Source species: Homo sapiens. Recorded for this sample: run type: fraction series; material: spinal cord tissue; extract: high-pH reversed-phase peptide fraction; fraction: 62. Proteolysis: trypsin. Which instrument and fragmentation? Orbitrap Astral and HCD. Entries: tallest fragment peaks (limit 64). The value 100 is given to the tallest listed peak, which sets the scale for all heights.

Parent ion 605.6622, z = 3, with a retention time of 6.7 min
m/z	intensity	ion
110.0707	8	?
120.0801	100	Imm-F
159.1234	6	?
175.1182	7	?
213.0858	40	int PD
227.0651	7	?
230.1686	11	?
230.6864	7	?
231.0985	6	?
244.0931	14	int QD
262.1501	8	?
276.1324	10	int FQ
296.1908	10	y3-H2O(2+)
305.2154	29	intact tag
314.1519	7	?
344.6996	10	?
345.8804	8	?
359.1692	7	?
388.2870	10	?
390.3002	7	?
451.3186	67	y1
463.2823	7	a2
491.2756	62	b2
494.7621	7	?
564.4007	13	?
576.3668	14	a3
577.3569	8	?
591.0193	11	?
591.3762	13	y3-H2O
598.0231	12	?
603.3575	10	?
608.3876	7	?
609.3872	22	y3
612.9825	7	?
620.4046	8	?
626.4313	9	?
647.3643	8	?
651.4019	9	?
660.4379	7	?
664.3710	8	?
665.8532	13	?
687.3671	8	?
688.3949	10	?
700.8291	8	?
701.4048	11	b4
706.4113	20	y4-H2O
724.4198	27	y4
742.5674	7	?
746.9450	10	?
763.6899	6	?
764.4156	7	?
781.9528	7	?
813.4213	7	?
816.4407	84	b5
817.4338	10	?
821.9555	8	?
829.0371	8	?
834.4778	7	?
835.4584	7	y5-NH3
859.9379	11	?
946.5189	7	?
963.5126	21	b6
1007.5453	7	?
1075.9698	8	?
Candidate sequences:
#1 (tmtpro)-GELPDFQDGTK(tmtpro) (firm, 99%)
Modifications: a TMTpro tag on the N-terminus and a TMTpro tag on K11 | Formula: C68[13C]14H129N15[15N]4O26 | Explained intensity: 59% | Bond coverage: 7 of 10 | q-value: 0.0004 | Source protein: AH receptor-interacting protein (AIP, O00170) | Protein positions: 23-33 | Observed mass: 1813.965 Da